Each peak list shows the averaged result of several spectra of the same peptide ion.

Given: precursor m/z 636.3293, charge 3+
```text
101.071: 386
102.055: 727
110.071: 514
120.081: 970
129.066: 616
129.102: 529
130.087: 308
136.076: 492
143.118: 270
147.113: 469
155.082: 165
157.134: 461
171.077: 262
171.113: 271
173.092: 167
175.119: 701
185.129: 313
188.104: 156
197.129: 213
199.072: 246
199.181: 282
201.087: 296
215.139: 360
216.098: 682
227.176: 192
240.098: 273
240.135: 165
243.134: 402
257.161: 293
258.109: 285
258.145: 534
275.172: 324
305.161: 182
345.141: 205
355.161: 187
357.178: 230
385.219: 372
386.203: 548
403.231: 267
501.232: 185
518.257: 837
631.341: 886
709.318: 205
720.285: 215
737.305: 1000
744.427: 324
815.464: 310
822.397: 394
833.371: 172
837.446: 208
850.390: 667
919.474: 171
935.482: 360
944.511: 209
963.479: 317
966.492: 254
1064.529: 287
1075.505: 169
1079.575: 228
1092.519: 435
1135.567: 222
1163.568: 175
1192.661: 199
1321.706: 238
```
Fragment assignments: y(1) +K 147.113; y(2) +Q 275.172; y(3) +Q 403.231; y(4) +D 518.257; y(5) +L 631.341; y(6) +L 744.427; y(7) +A 815.464; y(8) +E 944.511; y(11) +E(na)LL 1321.706; b(2) +TN 216.098; b(3) +E 345.141; b(6) +QIE(na) 737.305; b(7) +L 850.390; b(8) +L 963.479; b(9) +E 1092.519; b(10) +A 1163.568; y(1)-H2O 129.102; y(1)-NH3 130.087; y(2)-H2O 257.161; y(2)-NH3 258.145; y(3)-H2O 385.219; y(3)-NH3 386.203; y(4)-NH3 501.232; y(14)-H2O++ 837.446; b(2)-NH3 199.072; b(6)-NH3 720.285; b(7)-NH3 833.371; a(2) 188.104; a(6) 709.318; a(7) 822.397; a(8) 935.482; a(9) 1064.529; a(10) 1135.567; int(AL-CO) 157.134; int(EA-CO) 173.092; int(AL) 185.129; int(LL-CO) 199.181; int(EA) 201.087; int(LE-CO) 215.139; int(LL) 227.176; int(EQ-H2O) 240.098; int(LE) 243.134; int(EQ) 258.109; int(LDQ) 357.178; immonium Q 101.071; immonium E 102.055
Proposed peptides: {"TNEQIELLEALLDQQK + a sodium ion in place of a proton (+21.982 Da) (site open)": "confident, 99%"}
Species: Escherichia coli

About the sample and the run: The origin of the sample is Escherichia coli. The peptide ions were fragmented by HCD.